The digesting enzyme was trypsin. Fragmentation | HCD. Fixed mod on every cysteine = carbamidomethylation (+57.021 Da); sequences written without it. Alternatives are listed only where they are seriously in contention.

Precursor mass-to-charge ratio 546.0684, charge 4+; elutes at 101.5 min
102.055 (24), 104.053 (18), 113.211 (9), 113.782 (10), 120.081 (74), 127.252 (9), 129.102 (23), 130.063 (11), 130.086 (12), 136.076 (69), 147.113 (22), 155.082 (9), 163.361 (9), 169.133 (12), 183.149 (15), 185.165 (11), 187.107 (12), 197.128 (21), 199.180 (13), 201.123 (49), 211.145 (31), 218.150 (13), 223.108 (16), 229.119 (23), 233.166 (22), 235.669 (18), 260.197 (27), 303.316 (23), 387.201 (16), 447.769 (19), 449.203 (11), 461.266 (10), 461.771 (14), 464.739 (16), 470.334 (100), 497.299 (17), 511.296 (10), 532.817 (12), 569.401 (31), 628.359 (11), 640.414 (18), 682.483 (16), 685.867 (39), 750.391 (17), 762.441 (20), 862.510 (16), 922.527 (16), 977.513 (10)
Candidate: KPTDGKPVVVAYDELVPLIK (fairly high, 90%)
Modified residues: none | Molecular formula: C102H169N23O29 | Calculated monoisotopic mass: 2180.2457 Da | Error: -0.5 ppm | Intensity explained: 45% | Order not shown by the fragments: K1-V9, A11-Y12, P17-L18
Annotated peaks: 147.113 [y1] | 260.197 [y2] | 470.334 [y4] | 235.669 [y4++] | 569.401 [y5] | 682.483 [y6] | 922.527 [b9] | 461.771 [b9++] | 511.296 [b10++] | 628.359 [b12++] | 685.867 [b13++] | 750.391 [b14++] | 129.102 [y1-H2O] | 130.086 [y1-NH3] | 449.203 [internal-VAYD] | 102.055 [Imm-E] | 136.076 [Imm-Y]